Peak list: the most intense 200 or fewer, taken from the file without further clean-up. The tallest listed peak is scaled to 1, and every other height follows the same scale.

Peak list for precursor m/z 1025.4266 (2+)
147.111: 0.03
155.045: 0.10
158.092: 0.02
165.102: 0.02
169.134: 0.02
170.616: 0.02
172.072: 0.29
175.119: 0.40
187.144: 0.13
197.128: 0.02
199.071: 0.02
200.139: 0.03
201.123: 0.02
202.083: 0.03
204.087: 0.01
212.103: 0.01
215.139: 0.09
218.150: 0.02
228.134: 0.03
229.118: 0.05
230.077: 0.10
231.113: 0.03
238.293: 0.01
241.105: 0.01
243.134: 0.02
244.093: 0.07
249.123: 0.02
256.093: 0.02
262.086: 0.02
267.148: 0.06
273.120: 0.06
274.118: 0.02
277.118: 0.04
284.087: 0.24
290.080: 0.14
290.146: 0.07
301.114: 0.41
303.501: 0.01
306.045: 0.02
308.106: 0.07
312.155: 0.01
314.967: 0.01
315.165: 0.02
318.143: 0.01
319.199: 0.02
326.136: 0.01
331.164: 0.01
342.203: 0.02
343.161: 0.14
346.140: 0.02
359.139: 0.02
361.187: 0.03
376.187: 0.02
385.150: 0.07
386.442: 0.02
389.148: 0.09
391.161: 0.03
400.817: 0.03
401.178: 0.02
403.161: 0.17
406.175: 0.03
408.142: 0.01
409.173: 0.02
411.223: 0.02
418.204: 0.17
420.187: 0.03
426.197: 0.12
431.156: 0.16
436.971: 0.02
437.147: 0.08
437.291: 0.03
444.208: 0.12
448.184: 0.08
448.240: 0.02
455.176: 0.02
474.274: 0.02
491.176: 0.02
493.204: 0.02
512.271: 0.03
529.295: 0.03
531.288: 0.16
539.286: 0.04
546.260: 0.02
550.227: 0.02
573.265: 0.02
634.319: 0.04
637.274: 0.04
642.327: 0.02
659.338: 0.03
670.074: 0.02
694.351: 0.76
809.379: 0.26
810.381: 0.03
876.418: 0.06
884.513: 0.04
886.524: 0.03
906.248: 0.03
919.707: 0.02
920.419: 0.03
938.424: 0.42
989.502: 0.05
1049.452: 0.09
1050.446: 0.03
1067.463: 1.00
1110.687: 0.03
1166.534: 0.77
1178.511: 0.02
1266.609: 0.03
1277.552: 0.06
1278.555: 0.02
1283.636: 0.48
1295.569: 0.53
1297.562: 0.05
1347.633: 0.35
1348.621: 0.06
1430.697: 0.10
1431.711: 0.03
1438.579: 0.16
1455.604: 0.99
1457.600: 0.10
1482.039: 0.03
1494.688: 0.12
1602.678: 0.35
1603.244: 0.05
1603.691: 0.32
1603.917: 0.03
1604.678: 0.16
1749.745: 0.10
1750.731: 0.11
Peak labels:
175.119: y(1)
290.146: y(2)
418.204: y(3)
531.288: y(4)
694.351: y(5)
809.379: y(6)
938.424: y(7)
1067.463: y(8)
1166.534: y(9)
1295.569: y(10)
1455.604: y(11)
1602.678: y(12)
1749.745: y(13)
172.072: b(2)
301.114: b(3)
448.184: b(4)
158.092: y(1)-NH3
401.178: y(3)-NH3
920.419: y(7)-H2O
1049.452: y(8)-H2O
1438.579: y(11)-NH3
155.045: b(2)-NH3
284.087: b(3)-NH3
431.156: b(4)-NH3
273.120: a(3)
420.187: a(4)
201.123: int. EV-CO
229.118: int. EV
244.093: int. NE
249.123: int. EF-CO
262.086: int. C[+57.0215]E-CO
277.118: int. EF
290.080: int. C[+57.0215]E
308.106: int. FC[+57.0215]
389.148: int. C[+57.0215]EV
391.161: int. NEF
408.142: int. EDY
437.147: int. FC[+57.0215]E
455.176: int. FFC[+57.0215]
810.381: y(6) M+1
1603.691: y(12) M+1
Best hit: GNEFFC[+57.0215]EVEEDYIQDR
Confidence: secure
Next best: nothing close
Theoretical neutral mass: 2048.8422 Da; Error: -1.7 ppm; Share of listed intensity explained: 67%; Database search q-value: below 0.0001; Protein match: Casein kinase II subunit beta (G4VM90); Protein's organism: Schistosoma mansoni; Measured neutral mass: 2048.839 Da; Residues the ladder does not order: G1-N2
Probably mixed in: TLNDLFPNM[+15.9949]LNQWETAK (2+, m/z 1026.00): y(1) 147.111, b(2) 215.139, y(2) 218.150, y(3) 319.199, b(4) 444.208, y(4) 448.240, y(5) 634.319, y(7) 876.418, y(8) 989.502, y(11) 1347.633

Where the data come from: Species of origin: Schistosoma mansoni. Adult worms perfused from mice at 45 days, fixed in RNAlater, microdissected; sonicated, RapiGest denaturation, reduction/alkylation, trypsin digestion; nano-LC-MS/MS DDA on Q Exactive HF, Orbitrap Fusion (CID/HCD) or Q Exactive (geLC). Digestion was done with trypsin.